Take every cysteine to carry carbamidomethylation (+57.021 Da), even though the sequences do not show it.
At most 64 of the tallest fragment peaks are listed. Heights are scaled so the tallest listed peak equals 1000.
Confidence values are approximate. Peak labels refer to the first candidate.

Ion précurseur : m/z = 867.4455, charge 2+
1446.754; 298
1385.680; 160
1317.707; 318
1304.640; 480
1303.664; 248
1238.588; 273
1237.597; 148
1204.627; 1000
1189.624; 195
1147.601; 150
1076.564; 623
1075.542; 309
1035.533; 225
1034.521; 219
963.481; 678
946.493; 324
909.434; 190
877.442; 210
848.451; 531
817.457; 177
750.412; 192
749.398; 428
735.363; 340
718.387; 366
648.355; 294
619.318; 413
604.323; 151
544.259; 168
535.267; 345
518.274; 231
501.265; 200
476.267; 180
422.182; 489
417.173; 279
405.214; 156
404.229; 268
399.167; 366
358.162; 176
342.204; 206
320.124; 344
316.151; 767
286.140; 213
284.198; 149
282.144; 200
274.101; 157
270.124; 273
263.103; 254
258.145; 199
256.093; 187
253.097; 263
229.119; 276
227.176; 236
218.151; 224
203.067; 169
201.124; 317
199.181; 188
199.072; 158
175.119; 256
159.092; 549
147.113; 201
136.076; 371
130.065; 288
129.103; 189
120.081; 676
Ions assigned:
175.119 → y1+ +R
476.267 → y4+ +MLG
604.323 → y5+ +Q
735.363 → y6+ +M
848.451 → y7+ +I
963.481 → y8+ +D
1076.564 → y9+ +L
1147.601 → y10+ +A
1204.627 → y11+ +G
1317.707 → y12+ +L
1446.754 → y13+ +E
417.173 → b3+ +WTE
270.124 → b2-H2O+
399.167 → b3-H2O+
342.204 → LDI internal
159.092 → imm(W)
Potential peptides:
- WTELGALDIMQMLGR [0.99]
Modifications: none
Monoisotopic mass: 1732.8640 Da
Error: +7.1 ppm
Intensity explained: 32%
Backbone bonds with an ion: 11 of 14
Order taken from the database: W1-T2, M12-G14

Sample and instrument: Proteins were subjected to digestion with trypsin. Which fragmentation method? HCD.